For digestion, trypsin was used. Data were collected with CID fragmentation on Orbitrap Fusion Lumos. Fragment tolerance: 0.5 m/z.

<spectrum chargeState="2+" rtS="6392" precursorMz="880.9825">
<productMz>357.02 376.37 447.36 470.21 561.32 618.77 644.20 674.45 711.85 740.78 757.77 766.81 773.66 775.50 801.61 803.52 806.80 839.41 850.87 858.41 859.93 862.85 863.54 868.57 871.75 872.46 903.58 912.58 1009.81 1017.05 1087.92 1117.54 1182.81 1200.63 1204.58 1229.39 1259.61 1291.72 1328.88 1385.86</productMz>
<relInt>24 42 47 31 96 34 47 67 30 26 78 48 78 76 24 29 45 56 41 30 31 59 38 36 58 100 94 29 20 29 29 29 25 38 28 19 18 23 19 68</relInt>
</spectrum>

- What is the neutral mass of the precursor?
  The neutral mass is 1759.950 Da, from (m/z − 1.00728) × 2.

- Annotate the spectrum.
    376.37 y1
  447.36 y2
  561.32 y3
  674.45 y4
  775.50 y5
  903.58 y6
  1117.54 y8
  1204.58 y9
  1291.72 y10
  766.81 y12(2+)
  357.02 b3
  470.21 b4
  644.20 b6
  858.41 b8
  1200.63 b11
  872.46 p-H2O(2+)

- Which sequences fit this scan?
  IDQLSSDVQTLNAK[+229.1629]
Posterior probability: 0.99
Alternatives: none